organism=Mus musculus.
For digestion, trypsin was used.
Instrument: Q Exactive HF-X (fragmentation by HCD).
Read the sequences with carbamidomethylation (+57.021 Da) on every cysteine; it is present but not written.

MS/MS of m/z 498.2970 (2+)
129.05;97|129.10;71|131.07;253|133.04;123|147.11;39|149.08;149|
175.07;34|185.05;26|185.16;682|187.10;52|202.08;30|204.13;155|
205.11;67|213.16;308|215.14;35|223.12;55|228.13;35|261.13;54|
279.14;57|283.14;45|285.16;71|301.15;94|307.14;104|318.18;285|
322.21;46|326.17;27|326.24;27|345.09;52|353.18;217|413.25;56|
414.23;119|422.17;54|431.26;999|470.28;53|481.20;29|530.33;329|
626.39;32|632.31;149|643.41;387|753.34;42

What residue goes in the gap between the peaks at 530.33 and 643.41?
The residue matching the gap of 113.08 is leucine or isoleucine (L/I), residue mass 113.08.

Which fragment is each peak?
y1 (147.11), y2 (204.13), y4 (431.26), y5 (530.33), y6 (643.41), y6 2+ (322.21), b3 (353.18), y1-H2O (129.10), y4-H2O (413.25), y4-NH3 (414.23), y6-NH3 (626.39), int(LV-CO) (185.16), int(LV) (213.16), int(NI) (228.13), int(NIG) (285.16), int(ILV) (326.24)

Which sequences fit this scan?
1) [Gln->pyro-Glu]-QQILVNIGK: 85%
2) [Gln->pyro-Glu]-QQILVINGK: 10%
These differ by one swap of neighbours.